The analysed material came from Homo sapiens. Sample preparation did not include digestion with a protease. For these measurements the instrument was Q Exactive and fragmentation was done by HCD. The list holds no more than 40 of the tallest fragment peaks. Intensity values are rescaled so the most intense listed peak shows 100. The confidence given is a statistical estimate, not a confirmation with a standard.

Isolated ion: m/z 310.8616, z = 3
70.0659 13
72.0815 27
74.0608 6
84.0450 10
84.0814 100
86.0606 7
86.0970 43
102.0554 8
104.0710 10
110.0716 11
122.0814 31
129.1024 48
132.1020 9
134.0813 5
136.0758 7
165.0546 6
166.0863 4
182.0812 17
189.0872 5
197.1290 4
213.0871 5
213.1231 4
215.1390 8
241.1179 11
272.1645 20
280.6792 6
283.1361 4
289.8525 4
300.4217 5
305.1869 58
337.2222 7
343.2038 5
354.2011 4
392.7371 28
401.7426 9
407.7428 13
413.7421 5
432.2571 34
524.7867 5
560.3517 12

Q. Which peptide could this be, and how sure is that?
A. KEIKGRTV (99%)

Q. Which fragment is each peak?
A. V immonium at 72.0815, T immonium at 74.0608, E-18 immonium at 84.0450, K-17 immonium at 84.0814, L/I immonium at 86.0970, E immonium at 102.0554, b2-17 at 241.1179, y5-17^2 at 272.1645, y5^2 at 280.6792, parent-17^3 at 305.1869, y6^2 at 337.2222, b3-17 at 354.2011, y7-18^2 at 392.7371, y7^2 at 401.7426, y4 at 432.2571, y5 at 560.3517

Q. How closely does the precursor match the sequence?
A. m/z (calc) = 310.8625; error = -3.0 ppm.

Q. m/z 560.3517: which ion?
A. m/z 560.3517 is due to y5, that is, the last 5 residues (KGRTV), charge 1+.

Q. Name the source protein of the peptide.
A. RNA-binding protein 28 (RBM28, Q9NW13), residues 177 to 184.